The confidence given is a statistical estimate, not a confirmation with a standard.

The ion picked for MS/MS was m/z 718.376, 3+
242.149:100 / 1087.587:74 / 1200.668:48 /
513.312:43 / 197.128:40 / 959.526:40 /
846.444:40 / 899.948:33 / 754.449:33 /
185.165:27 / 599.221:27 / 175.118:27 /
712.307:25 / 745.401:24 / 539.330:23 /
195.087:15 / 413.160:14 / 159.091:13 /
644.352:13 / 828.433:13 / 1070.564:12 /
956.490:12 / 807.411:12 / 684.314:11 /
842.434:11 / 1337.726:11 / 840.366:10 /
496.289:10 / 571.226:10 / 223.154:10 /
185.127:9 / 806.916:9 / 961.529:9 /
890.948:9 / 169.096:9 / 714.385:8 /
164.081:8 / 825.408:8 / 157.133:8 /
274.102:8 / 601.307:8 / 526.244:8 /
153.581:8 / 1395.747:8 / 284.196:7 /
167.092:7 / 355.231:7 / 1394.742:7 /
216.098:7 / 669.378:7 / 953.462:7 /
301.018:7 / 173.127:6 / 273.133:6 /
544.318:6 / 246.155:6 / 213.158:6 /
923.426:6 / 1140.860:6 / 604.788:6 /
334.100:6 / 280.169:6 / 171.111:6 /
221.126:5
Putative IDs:
  AAVLN[Deamidated]ASMGHIQITTMPAVAR	98%
Mods: deamidation on N5 | Calculated mass: 2152.1133 Da | Explained intensity: 65% | Cleavages seen: 15 of 20 | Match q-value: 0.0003 | Organism: Nitrospira moscoviensis | Precursor neutral mass: 2152.106 Da | Order taken from the database: A1-V3, S7-M8, P17-V19
Assignments: b3 (242.149) | y10 (1087.587) | y11 (1200.668) | y5 (513.312) | y9 (959.526) | y8 (846.444) | y17 2+ (899.948) | internal-VL-CO (185.165) | y1 (175.118) | y7 (745.401) | internal-GH (195.087) | internal-SMGH (413.160) | y6 (644.352) | y8-H2O (828.433) | y10-NH3 (1070.564) | y18 2+ (956.490) | y15 2+ 13C (807.411) | y16 2+ (842.434) | y12 (1337.726) | y5-NH3 (496.289) | y15 2+ (806.916) | y17-H2O 2+ (890.948) | internal-PA (169.096) | internal-N[Deamidated]AS (274.102) | y13 13C (1395.747) | internal-AVL (284.196) | internal-GH-CO (167.092) | b4 (355.231) | y13 (1394.742) | y2 (246.155) | internal-VL (213.158) | internal-AV (171.111)

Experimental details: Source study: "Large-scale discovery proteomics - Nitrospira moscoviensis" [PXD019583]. Material from Nitrospira moscoviensis was analysed. Sample conditions: run type: fraction series; strain: M-1; genome: NZ_CP011801.1; material: cells; medium: NOB mineral salts medium with nitrite; setting: membrane bioreactor, steady state; extract: soluble protein fraction, high pH reversed-phase fractionated; fraction: high pH fraction 7. Digestion enzyme: trypsin. Mass spectrometer used: Q Exactive.